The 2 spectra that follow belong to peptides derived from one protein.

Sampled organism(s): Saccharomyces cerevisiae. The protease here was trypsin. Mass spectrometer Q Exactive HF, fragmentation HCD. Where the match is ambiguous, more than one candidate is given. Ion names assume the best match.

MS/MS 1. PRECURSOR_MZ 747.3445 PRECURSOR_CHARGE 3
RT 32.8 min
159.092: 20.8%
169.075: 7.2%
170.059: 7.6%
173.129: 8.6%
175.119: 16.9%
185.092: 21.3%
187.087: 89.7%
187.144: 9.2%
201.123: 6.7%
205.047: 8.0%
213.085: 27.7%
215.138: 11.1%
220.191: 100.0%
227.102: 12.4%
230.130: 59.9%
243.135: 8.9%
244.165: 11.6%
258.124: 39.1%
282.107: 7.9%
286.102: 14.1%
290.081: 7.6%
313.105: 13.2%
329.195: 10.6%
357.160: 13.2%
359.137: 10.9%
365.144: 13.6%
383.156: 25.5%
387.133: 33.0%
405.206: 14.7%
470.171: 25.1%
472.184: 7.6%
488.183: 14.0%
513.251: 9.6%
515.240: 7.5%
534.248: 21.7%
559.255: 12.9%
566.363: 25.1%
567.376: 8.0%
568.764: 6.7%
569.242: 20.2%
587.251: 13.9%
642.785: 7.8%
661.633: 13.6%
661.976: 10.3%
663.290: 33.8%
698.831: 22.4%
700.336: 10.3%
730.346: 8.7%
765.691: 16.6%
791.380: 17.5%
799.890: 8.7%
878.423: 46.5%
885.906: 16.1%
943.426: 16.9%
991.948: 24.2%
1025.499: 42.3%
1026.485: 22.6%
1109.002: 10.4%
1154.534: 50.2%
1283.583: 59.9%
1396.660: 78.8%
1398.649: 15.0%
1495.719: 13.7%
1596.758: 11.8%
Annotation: y_1 +R 175.119 | y_3 +TE 405.206 | y_4 +E 534.248 | y_5 +E 663.290 | y_6 +K 791.380 | y_7 +S 878.423 | y_8 +F 1025.499 | y_8 2+ 513.251 | y_9 +E 1154.534 | y_10 +E 1283.583 | y_11 +L 1396.660 | y_11 2+ 698.831 | y_12 +V 1495.719 | y_13 +T 1596.758 | y_14 2+ +C(+71.04) 885.906 | y_15 2+ +D 943.426 | y_16 2+ +P 991.948 | y_16 3+ 661.633 | b_2 +AW 258.124 | y_9-H2O 2+ 568.764 | a_2 230.130 | TV-CO internal 173.129 | PD-CO internal 185.092 | TV internal 201.123 | PD internal 213.085 | LE-CO internal 215.138 | LE internal 243.135 | DC(+71.04) internal 290.081 | PDC(+71.04) internal 387.133 | PDC(+71.04)T internal 488.183 | PDC(+71.04)TV internal 587.251 | PDC(+71.04)TVL internal 700.336 | imm. W 159.092
Top candidate: AWPDC(+71.04)TVLEEFSKEETER
ID confidence: good, 90%
Close rivals: none

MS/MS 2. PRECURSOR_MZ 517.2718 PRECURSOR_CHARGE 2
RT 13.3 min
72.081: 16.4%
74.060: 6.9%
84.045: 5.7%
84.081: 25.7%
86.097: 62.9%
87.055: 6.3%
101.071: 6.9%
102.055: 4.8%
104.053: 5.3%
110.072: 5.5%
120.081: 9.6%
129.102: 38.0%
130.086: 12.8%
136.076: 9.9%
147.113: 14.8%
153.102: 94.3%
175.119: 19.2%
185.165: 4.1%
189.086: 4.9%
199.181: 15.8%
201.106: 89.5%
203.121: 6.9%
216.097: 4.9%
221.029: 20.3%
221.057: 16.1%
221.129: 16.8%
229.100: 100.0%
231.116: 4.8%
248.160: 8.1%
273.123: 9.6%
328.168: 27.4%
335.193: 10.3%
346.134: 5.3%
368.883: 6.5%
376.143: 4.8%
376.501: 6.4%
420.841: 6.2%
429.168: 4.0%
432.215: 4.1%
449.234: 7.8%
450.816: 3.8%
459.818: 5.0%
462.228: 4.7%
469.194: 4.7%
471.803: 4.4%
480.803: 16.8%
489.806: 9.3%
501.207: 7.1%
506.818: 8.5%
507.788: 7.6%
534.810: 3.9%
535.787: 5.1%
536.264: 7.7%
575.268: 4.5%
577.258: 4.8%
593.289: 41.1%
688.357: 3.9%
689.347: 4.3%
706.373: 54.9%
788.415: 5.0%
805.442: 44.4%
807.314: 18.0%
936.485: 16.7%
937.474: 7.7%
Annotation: y_1 +K 147.113 | y_2 +T 248.160 | y_3 +S 335.193 | y_4 +N 449.234 | y_5 +S 536.264 | y_6 +G 593.289 | y_7 +L 706.373 | y_8 +V 805.442 | y_9 +M 936.485 | b_2 +PM 229.100 | b_3 +V 328.168 | y_1-H2O 129.102 | y_1-NH3 130.086 | y_7-H2O 688.357 | y_7-NH3 689.347 | y_8-NH3 788.415 | a_2 201.106 | ST internal 189.086 | MV-CO internal 203.121 | MV internal 231.116 | GSNS internal 346.134 | imm. V 72.081 | imm. T 74.060 | imm. K-NH3 84.081 | imm. L/I 86.097 | imm. N 87.055 | imm. M 104.053
Top candidate: PMVLGSNSTK
ID confidence: firm, 99%
Close rivals: none

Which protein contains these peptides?
Manganese resistance protein MNR2 (MNR2, P35724).

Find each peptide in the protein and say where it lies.
AWPDCTVLEEFSKEETER (274-291), PMVLGSNSTK (366-375).

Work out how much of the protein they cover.
Residues covered: 28; residues in the protein: 969; coverage: 3%.